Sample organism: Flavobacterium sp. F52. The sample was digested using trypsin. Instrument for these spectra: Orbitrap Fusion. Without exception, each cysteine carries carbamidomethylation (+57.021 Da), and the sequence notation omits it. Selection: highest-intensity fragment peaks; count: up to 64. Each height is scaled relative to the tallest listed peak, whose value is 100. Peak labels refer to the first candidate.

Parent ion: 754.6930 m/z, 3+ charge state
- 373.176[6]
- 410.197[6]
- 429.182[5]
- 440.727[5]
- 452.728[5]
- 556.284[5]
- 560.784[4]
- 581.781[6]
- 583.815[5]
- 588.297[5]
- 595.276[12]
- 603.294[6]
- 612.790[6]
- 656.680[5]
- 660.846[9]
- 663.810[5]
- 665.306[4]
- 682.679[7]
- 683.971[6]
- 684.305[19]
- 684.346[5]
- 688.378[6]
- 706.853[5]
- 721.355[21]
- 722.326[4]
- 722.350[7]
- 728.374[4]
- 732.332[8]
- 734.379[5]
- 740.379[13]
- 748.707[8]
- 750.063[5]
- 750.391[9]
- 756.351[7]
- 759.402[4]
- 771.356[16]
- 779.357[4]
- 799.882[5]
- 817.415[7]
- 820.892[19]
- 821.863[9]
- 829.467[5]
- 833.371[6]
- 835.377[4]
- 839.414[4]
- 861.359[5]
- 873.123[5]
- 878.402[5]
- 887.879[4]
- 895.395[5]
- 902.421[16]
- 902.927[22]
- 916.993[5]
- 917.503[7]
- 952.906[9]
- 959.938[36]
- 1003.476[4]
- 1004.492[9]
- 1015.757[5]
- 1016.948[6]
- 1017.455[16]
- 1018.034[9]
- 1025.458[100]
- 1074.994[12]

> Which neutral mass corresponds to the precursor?
That works out to 2261.057 Da: (m/z − 1.00728) × 3.

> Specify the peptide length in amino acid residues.
18 residues long.

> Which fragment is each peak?
1025.458 [y16(2+)], 959.938 [y15(2+)], 902.927 [y14(2+) 13C], 721.355 [b6], 820.892 [y13(2+)], 771.356 [y12(2+)], 902.421 [y14(2+)], 1074.994 [y17(2+)], 595.276 [y4], 732.332 [y5], 1016.948 [y16-17(2+)], 833.371 [y6], 683.971 [y16(3+)], 663.810 [y10(2+)], 1003.476 [y8]

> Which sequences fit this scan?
{"LVMDYVTNHWGITHWMMK": 0.99}